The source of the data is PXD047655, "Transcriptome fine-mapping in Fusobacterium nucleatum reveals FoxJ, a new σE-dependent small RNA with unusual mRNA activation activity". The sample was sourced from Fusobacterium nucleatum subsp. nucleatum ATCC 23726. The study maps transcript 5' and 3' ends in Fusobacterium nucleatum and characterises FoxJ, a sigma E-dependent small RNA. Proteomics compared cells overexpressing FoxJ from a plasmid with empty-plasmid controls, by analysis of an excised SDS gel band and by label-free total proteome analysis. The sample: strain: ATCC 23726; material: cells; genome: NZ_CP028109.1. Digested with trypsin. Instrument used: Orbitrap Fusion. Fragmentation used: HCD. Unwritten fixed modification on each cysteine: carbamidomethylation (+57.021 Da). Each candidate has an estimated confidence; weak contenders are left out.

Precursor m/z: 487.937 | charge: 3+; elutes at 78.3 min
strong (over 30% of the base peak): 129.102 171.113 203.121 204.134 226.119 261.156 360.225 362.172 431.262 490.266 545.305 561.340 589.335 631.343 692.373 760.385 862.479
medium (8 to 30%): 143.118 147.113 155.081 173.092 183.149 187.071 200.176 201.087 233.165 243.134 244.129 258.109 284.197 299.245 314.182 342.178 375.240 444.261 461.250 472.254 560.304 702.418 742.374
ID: KVFDVIEAEGLNK
Probability correct: 0.99
Modifications: none
Elemental formula: C66H108N16O21
Monoisotopic mass: 1460.7875 Da
Share of listed intensity explained: 47%
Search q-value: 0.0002
Protein: Formate--tetrahydrofolate ligase (fhs, Q8RHF4)
Residues: 457-469
Fragment annotation:
129.10: y1-H2O
147.11: y1
200.18: a2
244.13: y2-NH3
258.11: AEG internal
261.16: y2
362.17: VFD internal
375.24: b3
431.26: y4
472.25: b4-H2O
490.27: b4
560.30: y5
561.34: a5
589.34: b5
631.34: y6
702.42: b6
742.37: y7-H2O
760.39: y7